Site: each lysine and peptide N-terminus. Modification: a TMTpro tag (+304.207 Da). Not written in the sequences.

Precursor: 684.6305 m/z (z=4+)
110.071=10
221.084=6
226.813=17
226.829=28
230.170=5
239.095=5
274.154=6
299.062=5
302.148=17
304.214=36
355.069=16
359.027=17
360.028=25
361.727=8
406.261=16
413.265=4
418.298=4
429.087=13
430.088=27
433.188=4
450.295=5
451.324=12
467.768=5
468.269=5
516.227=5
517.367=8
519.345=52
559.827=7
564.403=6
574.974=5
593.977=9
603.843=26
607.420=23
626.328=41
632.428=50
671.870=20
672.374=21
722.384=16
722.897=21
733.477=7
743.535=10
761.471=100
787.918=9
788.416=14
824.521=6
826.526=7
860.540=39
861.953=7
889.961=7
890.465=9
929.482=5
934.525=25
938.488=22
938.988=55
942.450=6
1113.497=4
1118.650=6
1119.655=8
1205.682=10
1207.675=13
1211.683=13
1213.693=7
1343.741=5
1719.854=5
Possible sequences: {"TLIEVPGFMTHSAIPDDKR": "99%"}
Modified residues: only the fixed ones
Formula: C110[13C]14H201N27[15N]4O35S
Precursor mass error: -1.6 ppm
Explained intensity: 53%
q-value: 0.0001
Taxon: Bdellovibrio bacteriovorus
Order not fixed by the main ion series: G7-F8, M9-T10, A13-I14, P15-D16, K18-R19
Fragment ions: 761.471 b4, 519.345 b2, 632.428 b3, 860.540 b5, 304.214 y2++, 934.525 y5, 607.420 y2, 938.488 y14++, 672.374 y9++ isotope, 671.870 y9++, 302.148 int(PGF), 406.261 b1, 788.416 y11++ isotope, 110.071 immonium H, 1205.682 y8, 890.465 y13++ isotope, 787.918 y11++, 361.727 y3++, 1119.655 y7 isotope, 559.827 y7++, 889.961 y13++, 733.477 a4, 1118.650 y7, 929.482 y14-H2O++, 468.269 y5++ isotope, 467.768 y5++, 433.188 int(PGFM)

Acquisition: This one is from Bdellovibrio bacteriovorus HD100. The sample: strain: HD100 and K-12 MG1655; material: cell pellet; genotype: wild type; medium: Ca/HEPES buffer. Proteolysis: trypsin. Instrument used: Orbitrap Fusion Lumos.